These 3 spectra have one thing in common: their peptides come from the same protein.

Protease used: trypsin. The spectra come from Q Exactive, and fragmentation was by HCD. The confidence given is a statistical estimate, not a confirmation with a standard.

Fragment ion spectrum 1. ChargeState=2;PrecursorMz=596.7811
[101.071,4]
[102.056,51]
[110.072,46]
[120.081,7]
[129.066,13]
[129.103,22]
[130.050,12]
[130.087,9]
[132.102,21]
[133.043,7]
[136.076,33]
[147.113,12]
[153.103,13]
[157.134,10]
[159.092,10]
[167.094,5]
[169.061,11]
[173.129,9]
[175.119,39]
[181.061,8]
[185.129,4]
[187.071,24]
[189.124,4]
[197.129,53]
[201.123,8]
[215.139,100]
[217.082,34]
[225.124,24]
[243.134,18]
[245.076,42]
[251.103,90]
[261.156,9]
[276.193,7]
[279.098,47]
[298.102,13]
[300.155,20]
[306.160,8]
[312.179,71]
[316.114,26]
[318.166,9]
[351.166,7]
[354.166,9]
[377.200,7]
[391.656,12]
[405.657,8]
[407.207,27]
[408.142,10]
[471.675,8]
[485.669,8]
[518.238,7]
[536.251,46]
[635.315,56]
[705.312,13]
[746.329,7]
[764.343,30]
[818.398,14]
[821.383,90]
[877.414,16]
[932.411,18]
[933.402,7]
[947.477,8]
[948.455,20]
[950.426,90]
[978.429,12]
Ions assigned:
| m/z | ion |
|---|---|
| 102.06 | a1 |
| 169.06 | EG-18 internal |
| 175.12 | y1 |
| 187.07 | EG internal |
| 215.14 | a2 |
| 225.12 | b2-18 |
| 243.13 | b2 |
| 298.10 | EGE-18 internal |
| 300.16 | IEG internal |
| 306.16 | y2 |
| 316.11 | EGE internal |
| 318.17 | y5^2 |
| 354.17 | b3-18 |
| 407.21 | y3 |
| 518.24 | y4-18 |
| 536.25 | y4 |
| 635.32 | y5 |
| 821.38 | y7 |
| 932.41 | y8-18 |
| 933.40 | y8-17 |
| 950.43 | y8 |
ID: EIEGEVETMR
How sure: 0.99

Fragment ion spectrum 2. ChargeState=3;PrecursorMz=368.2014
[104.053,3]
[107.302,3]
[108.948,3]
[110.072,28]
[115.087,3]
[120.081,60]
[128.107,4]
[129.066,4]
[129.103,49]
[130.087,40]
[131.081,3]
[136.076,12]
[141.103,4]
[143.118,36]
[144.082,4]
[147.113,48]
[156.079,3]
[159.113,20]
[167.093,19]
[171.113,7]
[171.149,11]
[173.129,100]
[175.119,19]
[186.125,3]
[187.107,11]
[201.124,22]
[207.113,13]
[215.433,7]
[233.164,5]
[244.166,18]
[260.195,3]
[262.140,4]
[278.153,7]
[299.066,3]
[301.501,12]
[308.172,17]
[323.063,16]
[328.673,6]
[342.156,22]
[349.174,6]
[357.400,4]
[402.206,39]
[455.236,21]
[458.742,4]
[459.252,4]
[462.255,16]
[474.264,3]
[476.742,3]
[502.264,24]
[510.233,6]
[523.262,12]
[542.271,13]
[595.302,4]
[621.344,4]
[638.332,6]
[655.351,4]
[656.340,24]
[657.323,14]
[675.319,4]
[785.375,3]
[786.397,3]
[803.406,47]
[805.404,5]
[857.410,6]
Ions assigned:
| m/z | ion |
|---|---|
| 110.07 | imm(H) |
| 120.08 | imm(F) |
| 129.10 | y1-18 |
| 130.09 | y1-17 |
| 147.11 | y1 |
| 159.11 | a2 |
| 173.13 | SI-28 internal |
| 187.11 | b2 |
| 201.12 | SI internal |
| 262.14 | y2 |
| 308.17 | H[+57.0215]L internal |
| 328.67 | y5^2 |
| 342.16 | FH[+57.0215] internal |
| 349.17 | y3 |
| 402.21 | y6^2 |
| 458.74 | y7^2 |
| 462.26 | y4 |
| 502.26 | y8^2 |
| 510.23 | H[+57.0215]LSD internal |
| 542.27 | SIFH[+57.0215] internal |
| 638.33 | y5-18 |
| 656.34 | y5 |
| 803.41 | y6 |
ID: VSIFH[+57.0215]LSDK
How sure: 0.90

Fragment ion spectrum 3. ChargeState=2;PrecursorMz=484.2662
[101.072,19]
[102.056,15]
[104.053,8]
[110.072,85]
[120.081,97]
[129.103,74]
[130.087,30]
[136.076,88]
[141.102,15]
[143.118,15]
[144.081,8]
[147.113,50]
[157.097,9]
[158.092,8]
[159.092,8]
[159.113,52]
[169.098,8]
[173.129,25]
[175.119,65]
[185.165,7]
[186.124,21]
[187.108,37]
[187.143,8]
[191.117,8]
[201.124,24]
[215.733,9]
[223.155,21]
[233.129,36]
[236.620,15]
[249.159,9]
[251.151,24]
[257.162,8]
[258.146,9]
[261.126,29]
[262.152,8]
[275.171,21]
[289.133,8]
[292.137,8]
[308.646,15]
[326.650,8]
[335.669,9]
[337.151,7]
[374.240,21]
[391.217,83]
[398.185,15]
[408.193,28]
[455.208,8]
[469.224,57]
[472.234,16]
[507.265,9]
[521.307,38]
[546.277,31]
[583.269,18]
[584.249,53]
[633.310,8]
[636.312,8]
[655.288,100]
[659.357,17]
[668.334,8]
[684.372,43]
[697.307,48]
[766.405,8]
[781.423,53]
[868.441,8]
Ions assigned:
| m/z | ion |
|---|---|
| 101.07 | imm(Q) |
| 120.08 | imm(F) |
| 129.10 | y1-18 |
| 130.09 | y1-17 |
| 136.08 | imm(Y) |
| 147.11 | y1 |
| 159.11 | a2 |
| 169.10 | b2-18 |
| 187.11 | b2 |
| 257.16 | y2-18 |
| 258.15 | y2-17 |
| 275.17 | y2 |
| 374.24 | y3 |
| 391.22 | y6^2 |
| 408.19 | PYF internal |
| 521.31 | y4 |
| 684.37 | y5 |
| 781.42 | y6 |
ID: VSPYFVQK
How sure: 0.99

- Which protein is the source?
  Protein RRP5 homolog (PDCD11, A0A8V0ZNQ3, Gallus gallus).